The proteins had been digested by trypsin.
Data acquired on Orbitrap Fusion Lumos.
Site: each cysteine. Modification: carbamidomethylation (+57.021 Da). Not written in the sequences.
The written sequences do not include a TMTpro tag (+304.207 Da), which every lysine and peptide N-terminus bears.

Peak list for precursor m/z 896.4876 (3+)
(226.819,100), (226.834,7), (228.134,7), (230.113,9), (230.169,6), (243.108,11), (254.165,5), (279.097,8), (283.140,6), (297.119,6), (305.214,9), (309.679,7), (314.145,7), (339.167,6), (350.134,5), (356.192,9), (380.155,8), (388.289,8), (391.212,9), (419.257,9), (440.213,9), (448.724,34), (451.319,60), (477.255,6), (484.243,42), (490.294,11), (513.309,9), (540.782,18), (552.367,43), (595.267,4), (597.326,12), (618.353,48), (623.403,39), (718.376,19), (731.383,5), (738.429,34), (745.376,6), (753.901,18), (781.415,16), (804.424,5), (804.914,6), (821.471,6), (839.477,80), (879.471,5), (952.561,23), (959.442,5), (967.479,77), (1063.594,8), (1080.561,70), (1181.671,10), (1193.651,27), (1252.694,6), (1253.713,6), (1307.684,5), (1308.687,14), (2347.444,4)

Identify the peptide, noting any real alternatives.
NAQYDALLNQATQITDATK (confidence 0.99)

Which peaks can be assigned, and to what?
451.319 y1+, 552.367 y2+, 623.403 y3+, 738.429 y4+, 839.477 y5+, 952.561 y6+, 1181.671 y8+, 1252.694 y9+, 419.257 b1+, 490.294 b2+, 618.353 b3+, 781.415 b4+, 967.479 b6+, 1080.561 b7+, 1193.651 b8+, 1307.684 b9+, 821.471 y5-H2O+, 1063.594 y7-NH3+, 228.134 LN internal, 230.113 TQ internal, 243.108 NQ internal, 279.097 YD internal, 314.145 NQA internal, 350.134 YDA internal, 356.192 LNQ internal, 305.214 intact tag

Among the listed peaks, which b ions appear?
b1, b2, b3, b4, b6, b7, b8 and b9.

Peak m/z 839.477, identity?
m/z 839.477, ion y5+, the last 5 residues (TDATK), charge 1+.

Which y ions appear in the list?
y1, y2, y3, y4, y5, y6, y8 and y9.